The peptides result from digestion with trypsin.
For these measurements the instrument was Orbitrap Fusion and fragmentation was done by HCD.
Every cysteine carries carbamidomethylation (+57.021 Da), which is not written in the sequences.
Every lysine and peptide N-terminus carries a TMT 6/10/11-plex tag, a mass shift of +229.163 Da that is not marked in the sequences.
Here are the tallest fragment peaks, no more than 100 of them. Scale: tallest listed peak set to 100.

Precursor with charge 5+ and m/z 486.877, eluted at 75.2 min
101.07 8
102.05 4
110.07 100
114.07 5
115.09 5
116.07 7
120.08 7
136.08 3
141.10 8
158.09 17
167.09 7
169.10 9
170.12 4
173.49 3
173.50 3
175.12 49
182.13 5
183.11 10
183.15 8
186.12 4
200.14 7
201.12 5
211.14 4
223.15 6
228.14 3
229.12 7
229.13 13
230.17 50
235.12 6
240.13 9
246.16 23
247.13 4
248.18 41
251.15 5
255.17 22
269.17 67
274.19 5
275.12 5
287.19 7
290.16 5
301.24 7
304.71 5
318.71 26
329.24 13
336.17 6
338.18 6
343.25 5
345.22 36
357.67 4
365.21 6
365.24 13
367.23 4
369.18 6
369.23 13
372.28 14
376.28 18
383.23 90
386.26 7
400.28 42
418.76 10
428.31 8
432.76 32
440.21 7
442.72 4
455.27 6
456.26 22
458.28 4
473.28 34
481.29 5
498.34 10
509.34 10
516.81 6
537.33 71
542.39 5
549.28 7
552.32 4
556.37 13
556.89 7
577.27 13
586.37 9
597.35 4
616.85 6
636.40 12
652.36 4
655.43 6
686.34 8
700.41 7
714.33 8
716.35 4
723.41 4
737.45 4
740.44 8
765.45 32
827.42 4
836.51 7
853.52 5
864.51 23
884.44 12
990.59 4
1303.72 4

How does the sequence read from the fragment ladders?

The precursor appears at m/z 486.877 with charge 5+; its neutral mass is 2429.349 Da.

y series from the C-terminal end, starting value H2O + H+ (19.018):
y1 175.12: +156.10 = R
y2 246.16: +71.04 = A
y3 345.22: +99.06 = V
y4 473.28: +128.06 = Q
y5 586.37: +113.09 = L/I
y7 740.44: +154.07 = a gap, perhaps G + P
y8 853.52: +113.08 = L/I
y9 990.59: +137.07 = H
The gap from the last y ion to the whole peptide (MH+) is 1439.77, which corresponds to an unread stretch

The b ions, taken from the N-terminus, build up from a proton (1.007):
b1 287.19: +286.18 = G with the terminal +229.16
b2 400.28: +113.09 = L/I
b3 537.33: +137.05 = H
b4 636.40: +99.07 = V
b5 765.45: +129.05 = E
b6 864.51: +99.06 = V
b 1303.72: +439.21 = an unread stretch

From b 1303.72, y 990.59 and the neutral mass: 137.05 = H

So far the sequence reads GLHVEV(439.21 Da)HHL(154.07 Da)LQVAR, with masses in place of the unread parts. Each L may be isoleucine.

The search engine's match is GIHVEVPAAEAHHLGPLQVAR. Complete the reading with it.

439.21: PAAEA, 439.207 by calculation
154.07: GP, 154.074 by calculation
The whole peptide comes to 2429.349 Da, against 2429.349 measured.

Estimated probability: 0.99
Fragment assignments: {"175.12": "y1+", "246.16": "y2+", "345.22": "y3+", "473.28": "y4+", "586.37": "y5+", "740.44": "y7+", "853.52": "y8+", "990.59": "y9+", "287.19": "b1+", "400.28": "b2+", "537.33": "b3+", "269.17": "b3++", "636.40": "b4+", "318.71": "b4++", "765.45": "b5+", "383.23": "b5++", "864.51": "b6+", "432.76": "b6++", "481.29": "b7++", "516.81": "b8++", "552.32": "b9++", "616.85": "b10++", "1303.72": "b11+", "652.36": "b11++", "158.09": "y1-NH3+", "229.13": "y2-NH3+", "455.27": "y4-H2O+", "456.26": "y4-NH3+", "723.41": "y7-NH3+", "372.28": "a2+", "509.34": "a3+", "737.45": "a5+", "141.10": "int(PA-CO)", "169.10": "int(PA)", "183.15": "int(PL-CO)", "201.12": "int(VE-CO)", "211.14": "int(PL)", "223.15": "int(IH-CO)", "229.12": "int(VE)", "240.13": "int(PAA)", "247.13": "int(HH-CO)", "251.15": "int(IH)", "275.12": "int(HH)", "369.18": "int(PAAE)", "440.21": "int(PAAEA)", "577.27": "int(PAAEAH)", "101.07": "immonium Q", "102.05": "immonium E", "110.07": "immonium H", "230.17": "whole tag"}